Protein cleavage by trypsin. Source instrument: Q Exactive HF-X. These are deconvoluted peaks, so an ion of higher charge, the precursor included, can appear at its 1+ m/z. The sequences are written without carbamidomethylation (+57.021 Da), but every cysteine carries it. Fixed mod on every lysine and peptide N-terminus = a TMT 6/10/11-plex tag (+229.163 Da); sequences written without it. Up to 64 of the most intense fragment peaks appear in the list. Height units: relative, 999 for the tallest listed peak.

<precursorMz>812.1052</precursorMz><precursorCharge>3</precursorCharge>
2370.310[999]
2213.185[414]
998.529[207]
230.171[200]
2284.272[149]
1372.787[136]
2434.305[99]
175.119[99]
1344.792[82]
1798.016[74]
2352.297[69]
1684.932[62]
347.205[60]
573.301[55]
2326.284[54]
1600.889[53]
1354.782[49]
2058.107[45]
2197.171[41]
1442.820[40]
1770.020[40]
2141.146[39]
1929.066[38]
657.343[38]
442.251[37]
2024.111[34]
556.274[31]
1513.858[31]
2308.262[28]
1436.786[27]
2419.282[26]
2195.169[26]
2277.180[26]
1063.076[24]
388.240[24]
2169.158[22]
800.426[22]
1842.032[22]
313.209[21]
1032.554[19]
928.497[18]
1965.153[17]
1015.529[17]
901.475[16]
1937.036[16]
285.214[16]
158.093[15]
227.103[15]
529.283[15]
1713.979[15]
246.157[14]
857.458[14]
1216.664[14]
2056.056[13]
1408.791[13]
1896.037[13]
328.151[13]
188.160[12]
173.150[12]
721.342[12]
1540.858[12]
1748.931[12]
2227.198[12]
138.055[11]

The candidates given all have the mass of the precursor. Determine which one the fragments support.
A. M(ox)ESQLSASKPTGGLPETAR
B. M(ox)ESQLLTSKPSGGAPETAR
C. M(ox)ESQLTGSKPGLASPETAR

A: M(ox)ESQLSASKPTGGLPETAR.

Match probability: 99%
What each peak is: y_1 at 175.12; y_2 at 246.16; y_3 at 347.21; y_5 at 573.30; y_8 at 800.43; y_9 at 901.48; y_10 at 998.53; y_12 at 1442.82; y_13 at 1513.86; y_14 at 1600.89; y_15 at 1713.98; y_16 at 1842.03; y_17 at 1929.07; y_18 at 2058.11; b_4 at 721.34; b_9 at 1436.79; b_13 at 1748.93; y_1-NH3 at 158.09; y_5-NH3 at 556.27; b_2-CH4SO at 442.25; b_3-CH4SO at 529.28; b_4-CH4SO at 657.34; b_6-CH4SO at 857.46; b_7-CH4SO at 928.50; b_8-CH4SO at 1015.53; b_9-CH4SO at 1372.79; b_13-CH4SO at 1684.93; b_14-CH4SO at 1798.02; b_16-CH4SO at 2024.11; a_9 at 1408.79; precursor at 2434.31; int PET at 328.15; intact tag at 230.17